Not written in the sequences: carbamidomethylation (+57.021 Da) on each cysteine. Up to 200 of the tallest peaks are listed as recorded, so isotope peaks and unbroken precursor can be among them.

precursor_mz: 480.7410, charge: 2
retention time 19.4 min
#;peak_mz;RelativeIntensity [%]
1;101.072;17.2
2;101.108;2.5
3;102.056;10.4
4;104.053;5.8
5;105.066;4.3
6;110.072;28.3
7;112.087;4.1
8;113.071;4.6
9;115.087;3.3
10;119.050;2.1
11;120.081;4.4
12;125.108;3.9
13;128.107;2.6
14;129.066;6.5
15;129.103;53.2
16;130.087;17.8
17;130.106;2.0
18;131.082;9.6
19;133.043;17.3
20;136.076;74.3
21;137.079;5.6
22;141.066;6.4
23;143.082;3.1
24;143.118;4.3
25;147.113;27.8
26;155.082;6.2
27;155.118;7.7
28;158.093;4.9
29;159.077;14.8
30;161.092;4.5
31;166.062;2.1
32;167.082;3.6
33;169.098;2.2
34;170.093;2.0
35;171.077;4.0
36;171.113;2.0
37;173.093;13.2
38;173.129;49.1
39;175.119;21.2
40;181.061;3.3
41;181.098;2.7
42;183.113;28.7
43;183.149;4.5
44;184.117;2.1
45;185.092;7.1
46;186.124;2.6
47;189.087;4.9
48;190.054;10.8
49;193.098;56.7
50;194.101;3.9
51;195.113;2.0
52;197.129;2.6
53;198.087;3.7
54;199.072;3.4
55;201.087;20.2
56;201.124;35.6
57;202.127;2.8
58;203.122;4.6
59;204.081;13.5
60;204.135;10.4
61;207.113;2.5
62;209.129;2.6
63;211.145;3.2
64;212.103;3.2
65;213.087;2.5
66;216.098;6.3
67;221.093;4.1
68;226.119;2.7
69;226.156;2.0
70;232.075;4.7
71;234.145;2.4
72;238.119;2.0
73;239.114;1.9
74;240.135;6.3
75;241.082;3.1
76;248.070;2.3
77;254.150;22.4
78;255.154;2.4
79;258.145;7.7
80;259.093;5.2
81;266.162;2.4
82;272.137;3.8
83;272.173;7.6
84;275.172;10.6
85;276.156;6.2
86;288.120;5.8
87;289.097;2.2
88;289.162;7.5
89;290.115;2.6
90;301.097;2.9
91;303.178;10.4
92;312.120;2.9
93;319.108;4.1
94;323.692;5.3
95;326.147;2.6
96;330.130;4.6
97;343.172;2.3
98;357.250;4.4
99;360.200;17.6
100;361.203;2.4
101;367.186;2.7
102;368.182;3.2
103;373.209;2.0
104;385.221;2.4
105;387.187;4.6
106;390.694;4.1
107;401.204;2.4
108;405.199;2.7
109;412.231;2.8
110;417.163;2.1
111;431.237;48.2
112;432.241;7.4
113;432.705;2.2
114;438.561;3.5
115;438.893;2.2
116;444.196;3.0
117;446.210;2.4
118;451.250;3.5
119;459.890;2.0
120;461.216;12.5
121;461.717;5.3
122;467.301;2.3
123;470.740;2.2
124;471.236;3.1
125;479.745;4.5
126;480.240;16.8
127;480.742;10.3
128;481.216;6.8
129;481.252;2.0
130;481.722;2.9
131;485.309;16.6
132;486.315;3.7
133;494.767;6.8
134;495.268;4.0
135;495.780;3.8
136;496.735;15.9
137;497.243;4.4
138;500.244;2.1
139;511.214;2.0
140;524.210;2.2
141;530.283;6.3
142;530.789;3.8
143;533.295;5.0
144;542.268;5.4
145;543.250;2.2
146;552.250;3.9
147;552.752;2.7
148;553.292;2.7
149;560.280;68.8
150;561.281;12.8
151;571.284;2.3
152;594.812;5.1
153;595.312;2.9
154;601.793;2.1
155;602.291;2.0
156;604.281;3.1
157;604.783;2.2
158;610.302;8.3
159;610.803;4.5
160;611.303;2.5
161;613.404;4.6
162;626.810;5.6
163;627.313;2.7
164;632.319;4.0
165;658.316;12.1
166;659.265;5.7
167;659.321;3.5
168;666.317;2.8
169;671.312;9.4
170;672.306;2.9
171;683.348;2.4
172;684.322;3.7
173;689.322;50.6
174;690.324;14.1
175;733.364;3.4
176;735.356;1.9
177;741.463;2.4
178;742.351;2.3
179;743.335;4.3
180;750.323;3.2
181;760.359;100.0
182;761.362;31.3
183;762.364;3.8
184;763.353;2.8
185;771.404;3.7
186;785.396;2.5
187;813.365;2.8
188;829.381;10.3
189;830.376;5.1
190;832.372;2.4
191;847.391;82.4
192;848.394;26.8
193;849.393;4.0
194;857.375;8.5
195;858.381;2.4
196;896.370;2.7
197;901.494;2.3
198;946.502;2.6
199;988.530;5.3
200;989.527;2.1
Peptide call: LSAEEAANR
Chance of being right: 99%
Molecular formula: C38H65N13O16 | Precursor error: +0.2 ppm | Backbone bonds with an ion: 8 of 8 | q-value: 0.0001 | Observed mass: 959.467 Da
Labelled peaks: immonium E = 102.06 | immonium R-NH3 = 112.09 | AA-CO internal = 115.09 | SA-CO internal = 131.08 | SA-H2O internal = 141.07 | AA internal = 143.08 | y1-NH3 = 158.09 | SA internal = 159.08 | AE-CO internal = 173.09 | a2 = 173.13 | y1 = 175.12 | b2-H2O = 183.11 | b2-H2O isotope = 184.12 | AE internal = 201.09 | b2 = 201.12 | b2 isotope = 202.13 | EE-H2O internal = 241.08 | b3-H2O = 254.15 | b3-H2O isotope = 255.15 | EE internal = 259.09 | y2-NH3 = 272.14 | SAE internal = 288.12 | y2 = 289.16 | AEE-H2O internal = 312.12 | AEE internal = 330.13 | y3-NH3 = 343.17 | y3 = 360.20 | y3 isotope = 361.20 | a4 = 373.21 | b4 = 401.20 | SAEE internal = 417.16 | y4 = 431.24 | y4 isotope = 432.24 | precursor++ = 480.74 | y5-H2O = 542.27 | y5-NH3 = 543.25 | y5 = 560.28 | y5 isotope = 561.28 | y6-H2O = 671.31 | y6 = 689.32 | y6 isotope = 690.32 | y7-H2O = 742.35 | y7-NH3 = 743.34 | y7 = 760.36 | y7 isotope = 761.36 | y7 2nd isotope = 762.36 | y8-H2O = 829.38 | y8 = 847.39 | y8 isotope = 848.39 | y8 2nd isotope = 849.39

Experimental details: Source species: Mus musculus. Experimental condition: strain: T. gondii ME49 expressing GFP and luciferase; material: bone marrow-derived dendritic cells; treatment: Toxoplasma gondii infection; time: 2 h post-infection. The digesting enzyme was trypsin. Fragmentation was carried out by HCD, with Q Exactive HF as the instrument.